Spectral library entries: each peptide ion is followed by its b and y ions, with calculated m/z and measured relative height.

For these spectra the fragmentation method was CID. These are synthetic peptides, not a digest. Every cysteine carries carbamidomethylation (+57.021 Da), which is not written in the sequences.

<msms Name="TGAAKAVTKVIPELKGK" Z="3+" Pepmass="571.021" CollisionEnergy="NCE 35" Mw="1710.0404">
<mass_to_charge>204.134 230.114 301.151 332.229 336.208 392.750 414.751 429.246 442.284 445.313 464.285 500.283 506.332 520.827 556.856 574.356 599.351 606.390 633.874 641.908 671.409 690.417 700.399 705.956 741.474 754.464 776.993 782.975 784.493 805.504 828.494 883.561 927.562 1040.646</mass_to_charge>
<abundance>1 7 4 1 12 5 4 3 10 7 24 5 1 32 6 1 11 3 8 6 100 2 12 9 10 12 7 3 20 3 11 10 4 6</abundance>
<assignment>"y(2)+" "b(3)+" "b(4)+" "y(3)+" "y(6)++" "y(7)++" "b(9)++" "b(5)+" "y(8)++" "y(4)+" "b(10)++" "b(6)+" "y(9)++" "b(11)++" "y(10)++" "y(5)+" "b(7)+" "y(11)++" "b(13)++" "y(12)++" "y(6)+" "b(14)++" "b(8)+" "y(13)++" "y(14)++" "b(15)++" "y(15)++" "b(16)++" "y(7)+" "y(16)++" "b(9)+" "y(8)+" "b(10)+" "b(11)+"</assignment>
</msms>

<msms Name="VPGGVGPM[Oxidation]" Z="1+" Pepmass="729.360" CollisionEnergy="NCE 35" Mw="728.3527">
<mass_to_charge>254.150 263.106 311.171 320.127 410.240 419.196 467.261 476.217 533.239 564.314 630.292</mass_to_charge>
<abundance>1 20 14 29 29 13 30 8 37 100 33</abundance>
<assignment>"b(3)+" "y(2)+" "b(4)+" "y(3)+" "b(5)+" "y(4)+" "b(6)+" "y(5)+" "y(6)+" "b(7)+" "y(7)+"</assignment>
</msms>

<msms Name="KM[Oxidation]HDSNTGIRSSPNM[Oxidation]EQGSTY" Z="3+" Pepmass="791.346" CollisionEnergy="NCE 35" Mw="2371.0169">
<mass_to_charge>283.129 370.161 427.182 444.187 500.729 528.224 555.241 578.780 622.296 665.812 684.284 686.794 714.338 729.298 743.336 771.846 822.370 831.319 844.878 909.399 922.908 945.362 973.428 980.421 1000.452 1001.939 1042.415 1045.455 1048.951 1095.979 1122.468 1129.447 1216.479 1372.580</mass_to_charge>
<abundance>10 1 2 1 5 7 8 16 8 32 5 2 3 2 2 20 1 3 23 63 8 1 68 1 2 100 16 44 5 25 2 3 4 2</abundance>
<assignment>"y(2)+" "y(3)+" "y(4)+" "b(8)++" "b(9)++" "b(4)+" "y(5)+" "b(10)++" "b(11)++" "b(12)++" "y(6)+" "y(12)++" "b(13)++" "b(6)+" "y(13)++" "y(14)++" "y(15)++" "y(7)+" "b(15)++" "b(16)++" "y(17)++" "y(8)+" "b(17)++" "y(18)++" "b(9)+" "b(18)++" "y(9)+" "b(19)++" "y(19)++" "b(20)++" "y(20)++" "y(10)+" "y(11)+" "y(12)+"</assignment>
</msms>

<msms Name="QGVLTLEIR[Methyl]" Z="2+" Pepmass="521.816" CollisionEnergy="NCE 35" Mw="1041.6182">
<mass_to_charge>186.087 189.135 285.156 302.219 323.200 379.742 398.240 429.276 431.261 457.787 499.287 544.345 612.372 645.393 741.414 758.477 854.498 857.545 914.567</mass_to_charge>
<abundance>4 12 43 39 1 13 13 4 57 3 19 100 4 98 3 79 4 8 3</abundance>
<assignment>"b(2)+" "y(1)+" "b(3)+" "y(2)+" "y(5)++" "y(6)++" "b(4)+" "y(7)++" "y(3)+" "y(8)++" "b(5)+" "y(4)+" "b(6)+" "y(5)+" "b(7)+" "y(6)+" "b(8)+" "y(7)+" "y(8)+"</assignment>
</msms>

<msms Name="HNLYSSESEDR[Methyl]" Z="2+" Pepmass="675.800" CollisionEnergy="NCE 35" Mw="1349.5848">
<mass_to_charge>189.135 252.109 304.162 351.664 365.193 412.175 416.185 433.204 520.236 528.257 550.249 581.736 607.270 615.289 649.279 702.321 736.311 823.343 831.363 918.395 986.406 1047.438 1099.490 1162.465 1213.533</mass_to_charge>
<abundance>1 38 15 2 16 2 2 7 19 24 2 2 1 10 21 4 15 72 9 1 100 12 92 17 73</abundance>
<assignment>"y(1)+" "b(2)+" "y(2)+" "b(6)++" "b(3)+" "y(7)++" "b(7)++" "y(3)+" "y(4)+" "b(4)+" "y(9)++" "b(10)++" "y(10)++" "b(5)+" "y(5)+" "b(6)+" "y(6)+" "y(7)+" "b(7)+" "b(8)+" "y(8)+" "b(9)+" "y(9)+" "b(10)+" "y(10)+"</assignment>
</msms>

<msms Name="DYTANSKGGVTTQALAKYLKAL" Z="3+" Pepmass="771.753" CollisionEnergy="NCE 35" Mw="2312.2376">
<mass_to_charge>279.098 331.234 368.242 380.145 390.680 403.760 419.190 444.318 447.701 451.182 460.302 495.821 497.235 547.759 559.850 565.225 598.283 607.381 610.374 652.257 660.898 662.312 697.831 710.432 735.476 738.943 754.373 780.352 789.892 806.513 831.501 837.374 853.939 875.017 894.395 919.598 932.039 935.471 967.557 990.635 992.013 993.464 1018.081 1056.060 1091.579 1094.511 1099.613 1118.693 1195.559 1219.741 1320.789 1323.618 1394.655 1419.857 1507.739 1533.900 1578.776</mass_to_charge>
<abundance>6 18 3 12 3 3 3 7 1 7 4 7 6 9 9 9 9 21 9 15 15 22 47 16 35 10 72 12 16 35 26 4 7 37 6 34 41 28 40 31 57 34 26 100 16 10 1 7 4 3 3 3 4 3 4 3 3</abundance>
<assignment>"b(2)+" "y(3)+" "y(6)++" "b(3)+" "b(7)++" "y(7)++" "b(8)++" "y(4)+" "b(9)++" "b(4)+" "y(8)++" "y(9)++" "b(10)++" "b(11)++" "y(10)++" "b(5)+" "b(12)++" "y(5)+" "y(11)++" "b(6)+" "y(12)++" "b(13)++" "b(14)++" "y(13)++" "y(6)+" "y(14)++" "b(15)++" "b(7)+" "b(16)++" "y(7)+" "y(16)++" "b(8)+" "b(17)++" "y(17)++" "b(9)+" "y(8)+" "y(18)++" "b(18)++" "y(19)++" "y(9)+" "b(19)++" "b(10)+" "y(20)++" "b(20)++" "b(21)++" "b(11)+" "y(21)++" "y(10)+" "b(12)+" "y(11)+" "y(12)+" "b(13)+" "b(14)+" "y(13)+" "b(15)+" "y(15)+" "b(16)+"</assignment>
</msms>

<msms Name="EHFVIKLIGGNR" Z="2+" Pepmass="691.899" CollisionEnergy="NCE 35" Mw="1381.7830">
<mass_to_charge>267.109 315.190 346.183 379.238 403.205 414.177 435.780 485.314 513.246 516.289 547.821 558.848 604.843 626.330 627.378 629.373 754.425 757.468 867.509 870.552 969.620 980.593 1037.614 1094.636 1116.689 1208.679 1253.748</mass_to_charge>
<abundance>16 2 7 2 42 42 4 7 24 40 4 42 4 38 100 56 5 64 18 67 51 27 7 2 49 5 9</abundance>
<assignment>"b(2)+" "y(6)++" "y(3)+" "y(7)++" "y(4)+" "b(3)+" "y(8)++" "y(9)++" "b(4)+" "y(5)+" "b(10)++" "y(10)++" "b(11)++" "b(5)+" "y(11)++" "y(6)+" "b(6)+" "y(7)+" "b(7)+" "y(8)+" "y(9)+" "b(8)+" "b(9)+" "b(10)+" "y(10)+" "b(11)+" "y(11)+"</assignment>
</msms>

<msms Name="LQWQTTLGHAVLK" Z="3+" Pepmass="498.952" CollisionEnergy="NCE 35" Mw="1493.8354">
<mass_to_charge>242.150 369.237 428.229 470.285 534.314 618.330 624.383 627.354 691.383 737.467 939.562</mass_to_charge>
<abundance>12 1 1 4 2 9 4 100 8 2 3</abundance>
<assignment>"b(2)+" "y(7)++" "b(3)+" "y(9)++" "y(10)++" "b(11)++" "y(6)+" "y(11)++" "y(12)++" "y(7)+" "y(9)+"</assignment>
</msms>

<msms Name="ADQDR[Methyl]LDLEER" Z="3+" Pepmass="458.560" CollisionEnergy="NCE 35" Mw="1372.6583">
<mass_to_charge>175.119 187.071 273.648 300.640 304.162 315.130 331.161 357.182 387.703 414.696 430.157 433.204 471.238 472.762 530.275 535.759 546.288 594.304 600.274 651.818 661.315 713.358 774.399 828.385</mass_to_charge>
<abundance>1 11 5 2 8 2 1 6 3 20 3 18 6 6 23 3 17 100 3 20 10 2 1 3</abundance>
<assignment>"y(1)+" "b(2)+" "y(4)++" "b(5)++" "y(2)+" "b(3)+" "y(5)++" "b(6)++" "y(6)++" "b(7)++" "b(4)+" "y(3)+" "b(8)++" "y(7)++" "y(8)++" "b(9)++" "y(4)+" "y(9)++" "b(5)+" "y(10)++" "y(5)+" "b(6)+" "y(6)+" "b(7)+"</assignment>
</msms>

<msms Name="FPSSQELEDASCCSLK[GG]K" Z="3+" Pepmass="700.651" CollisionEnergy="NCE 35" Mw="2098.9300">
<mass_to_charge>245.128 295.187 332.160 375.202 389.251 419.193 455.218 498.734 502.335 534.252 547.251 589.367 591.766 656.287 676.294 712.829 749.397 777.350 789.378 841.380 884.896 909.428 918.420 928.412 977.419 996.460 1033.447 1067.497 1104.484 1182.524 1191.516 1311.567 1351.547</mass_to_charge>
<abundance>17 3 6 10 37 3 26 56 22 36 9 48 29 27 22 4 72 20 24 12 22 39 28 100 39 41 53 9 24 6 6 2 2</abundance>
<assignment>"b(2)+" "y(4)++" "b(3)+" "y(5)++" "y(2)+" "b(4)+" "y(6)++" "y(7)++" "y(3)+" "y(8)++" "b(5)+" "y(4)+" "y(9)++" "y(10)++" "b(6)+" "y(11)++" "y(5)+" "y(12)++" "b(7)+" "y(13)++" "y(14)++" "y(6)+" "b(8)+" "y(15)++" "b(16)++" "y(7)+" "b(9)+" "y(8)+" "b(10)+" "y(9)+" "b(11)+" "y(10)+" "b(12)+"</assignment>
</msms>

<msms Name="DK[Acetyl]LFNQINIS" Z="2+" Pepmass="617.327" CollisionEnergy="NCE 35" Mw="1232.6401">
<mass_to_charge>219.134 286.140 333.177 399.224 446.261 451.243 508.264 546.292 564.806 574.320 660.335 688.362 788.394 835.431 901.478 1015.521</mass_to_charge>
<abundance>1 1 4 4 5 2 11 8 100 3 3 7 7 3 13 17</abundance>
<assignment>"y(2)+" "b(2)+" "y(3)+" "b(3)+" "y(4)+" "b(7)++" "b(8)++" "b(4)+" "b(9)++" "y(5)+" "b(5)+" "y(6)+" "b(6)+" "y(7)+" "b(7)+" "b(8)+"</assignment>
</msms>